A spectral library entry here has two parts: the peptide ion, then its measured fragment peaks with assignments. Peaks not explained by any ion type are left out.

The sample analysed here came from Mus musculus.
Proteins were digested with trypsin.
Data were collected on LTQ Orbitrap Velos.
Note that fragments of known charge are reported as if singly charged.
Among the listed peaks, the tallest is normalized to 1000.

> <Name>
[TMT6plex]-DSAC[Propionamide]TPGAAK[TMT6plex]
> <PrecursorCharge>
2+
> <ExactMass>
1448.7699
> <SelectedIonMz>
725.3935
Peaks
x=155.082, intensity=17, assignment=int(PG)
x=226.119, intensity=31, assignment=int(PGA)
x=230.171, intensity=585, assignment=intact tag
x=297.157, intensity=35, assignment=int(PGAA)
x=336.718, intensity=27, assignment=y5++
x=345.198, intensity=303, assignment=b1
x=376.277, intensity=299, assignment=y1
x=404.235, intensity=106, assignment=a2
x=432.230, intensity=239, assignment=b2
x=447.314, intensity=188, assignment=y2
x=475.273, intensity=136, assignment=a3
x=485.256, intensity=15, assignment=b3-H2O
x=503.268, intensity=235, assignment=b3
x=518.353, intensity=81, assignment=y3
x=575.373, intensity=84, assignment=y4
x=649.320, intensity=250, assignment=a4
x=672.426, intensity=1000, assignment=y5
x=677.315, intensity=400, assignment=b4
x=750.368, intensity=199, assignment=a5
x=760.352, intensity=63, assignment=b5-H2O
x=773.474, intensity=181, assignment=y6
x=778.363, intensity=359, assignment=b5
x=932.435, intensity=87, assignment=b7
x=947.525, intensity=106, assignment=y7
x=975.477, intensity=61, assignment=a8
x=1003.474, intensity=121, assignment=b8
x=1018.554, intensity=46, assignment=y8
x=1074.512, intensity=88, assignment=b9
x=1105.590, intensity=113, assignment=y9
x=1449.781, intensity=866, assignment=prec
$$$$
Confidence: 0.99

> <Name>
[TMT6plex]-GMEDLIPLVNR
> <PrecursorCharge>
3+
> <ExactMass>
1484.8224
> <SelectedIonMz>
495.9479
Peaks
x=175.119, intensity=57, assignment=y1
x=183.150, intensity=52, assignment=int(IP-CO)
x=211.144, intensity=45, assignment=int(IP)
x=272.135, intensity=25, assignment=y2-NH3
x=388.230, intensity=84, assignment=y3
x=418.235, intensity=18, assignment=b2
x=501.316, intensity=104, assignment=y4
x=547.272, intensity=36, assignment=b3
x=581.339, intensity=46, assignment=y5-NH3
x=598.368, intensity=1000, assignment=y5
x=662.303, intensity=680, assignment=b4
x=711.448, intensity=14, assignment=y6
x=775.387, intensity=440, assignment=b5
x=888.471, intensity=134, assignment=b6
$$$$
Confidence: 0.99

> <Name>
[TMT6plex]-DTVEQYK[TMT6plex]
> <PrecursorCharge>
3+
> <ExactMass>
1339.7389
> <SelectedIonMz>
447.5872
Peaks
x=101.072, intensity=367, assignment=immonium Q
x=102.056, intensity=531, assignment=immonium E
x=136.077, intensity=504, assignment=immonium Y
x=230.171, intensity=190, assignment=intact tag
x=376.278, intensity=978, assignment=y1
x=539.344, intensity=1000, assignment=y2
x=545.317, intensity=891, assignment=b3
x=667.407, intensity=262, assignment=y3
x=674.359, intensity=555, assignment=b4
x=802.422, intensity=224, assignment=b5
$$$$
Confidence: 0.90